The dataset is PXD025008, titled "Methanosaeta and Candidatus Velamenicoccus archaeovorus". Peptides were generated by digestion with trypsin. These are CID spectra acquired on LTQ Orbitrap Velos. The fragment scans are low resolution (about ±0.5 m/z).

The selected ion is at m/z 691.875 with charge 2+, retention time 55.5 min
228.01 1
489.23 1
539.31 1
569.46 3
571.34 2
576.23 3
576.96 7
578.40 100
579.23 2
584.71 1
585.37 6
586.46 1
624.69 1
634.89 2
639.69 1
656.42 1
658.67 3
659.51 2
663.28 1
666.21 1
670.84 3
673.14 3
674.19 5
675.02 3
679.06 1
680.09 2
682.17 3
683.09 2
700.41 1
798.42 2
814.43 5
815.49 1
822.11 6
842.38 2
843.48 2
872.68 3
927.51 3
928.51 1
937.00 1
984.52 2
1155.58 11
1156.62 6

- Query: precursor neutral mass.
  1381.735 Da. Working: subtract the proton mass 1.00728 from the m/z, then multiply by 2.

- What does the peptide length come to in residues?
  It has 12 residues.

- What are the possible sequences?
  NLPMLNDPTVLR
Assignment confidence: 0.99

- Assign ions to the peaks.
  y5 at 585.37; y7 at 814.43; y8 at 927.51; y10 at 1155.58; y10^2 at 578.40; y11^2 at 634.89; y5 iso1 at 586.46; y7 iso1 at 815.49; y8 iso1 at 928.51; y10 iso1 at 1156.62

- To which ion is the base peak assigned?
  The ion observed at m/z 578.40 is y10^2. It represents the last 10 residues (PMLNDPTVLR), charge 2+.